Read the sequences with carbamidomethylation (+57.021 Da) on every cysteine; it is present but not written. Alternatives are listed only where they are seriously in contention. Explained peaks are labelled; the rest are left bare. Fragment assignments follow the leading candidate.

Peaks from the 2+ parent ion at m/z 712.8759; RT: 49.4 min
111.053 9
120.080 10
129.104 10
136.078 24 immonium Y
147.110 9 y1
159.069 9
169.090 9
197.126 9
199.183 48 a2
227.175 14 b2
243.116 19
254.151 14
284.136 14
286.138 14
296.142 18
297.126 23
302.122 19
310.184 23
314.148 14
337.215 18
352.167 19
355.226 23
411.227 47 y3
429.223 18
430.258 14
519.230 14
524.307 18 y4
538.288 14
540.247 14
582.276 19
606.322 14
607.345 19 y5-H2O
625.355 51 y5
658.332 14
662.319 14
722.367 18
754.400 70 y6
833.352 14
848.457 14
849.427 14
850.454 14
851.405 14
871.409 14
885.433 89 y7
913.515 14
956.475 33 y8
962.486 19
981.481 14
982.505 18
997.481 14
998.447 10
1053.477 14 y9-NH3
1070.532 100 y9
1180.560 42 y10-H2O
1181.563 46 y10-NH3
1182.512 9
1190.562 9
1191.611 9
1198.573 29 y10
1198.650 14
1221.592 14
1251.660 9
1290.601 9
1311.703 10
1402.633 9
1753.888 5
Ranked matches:
1. LIQNAMETLTYK, probability 0.99
Molecular formula: C63H105N15O20S
Calculated monoisotopic mass: 1423.7381 Da
Neutral mass: 1423.737 Da
Stretches of unproven order: T10-Y11

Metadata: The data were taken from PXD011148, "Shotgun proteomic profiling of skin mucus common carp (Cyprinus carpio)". Sample from Cyprinus carpio. Conditions of this sample: material: skin mucus; treatment: Ichthyophthirius multifiliis exposure by cohabitation; time: 9 days post-exposure; group: exposed 9 days. Digestion: trypsin. These spectra were measured on TripleTOF 5600.